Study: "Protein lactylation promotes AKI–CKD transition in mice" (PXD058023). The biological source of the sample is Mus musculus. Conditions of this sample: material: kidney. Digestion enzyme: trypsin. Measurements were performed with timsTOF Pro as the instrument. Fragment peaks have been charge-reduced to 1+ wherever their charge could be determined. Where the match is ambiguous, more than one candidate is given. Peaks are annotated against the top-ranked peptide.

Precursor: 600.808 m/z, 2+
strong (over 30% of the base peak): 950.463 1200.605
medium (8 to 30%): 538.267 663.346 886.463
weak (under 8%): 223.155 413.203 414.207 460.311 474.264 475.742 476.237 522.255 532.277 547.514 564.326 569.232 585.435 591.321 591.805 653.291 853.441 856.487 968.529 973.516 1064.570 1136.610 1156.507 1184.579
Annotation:
* 538.27 = y4
* 653.29 = y5 +D
* 950.46 = y7 +PK(lac)
* 475.74 = y7²⁺
* 532.28 = y8²⁺ +L
* 663.35 = b5
* 886.46 = y7-CH4SO
* 223.16 = a2
* 591.81 = precursor-H2O²⁺
* 1200.61 = precursor
* 413.20 = int PK(lac)D
Sequence: HLPK(lac)DPM(ox)FK
Confidence in the match: 90%
Elemental formula: C55H85N13O15S
Theoretical neutral mass: 1199.6009 Da
Share of listed intensity explained: 84%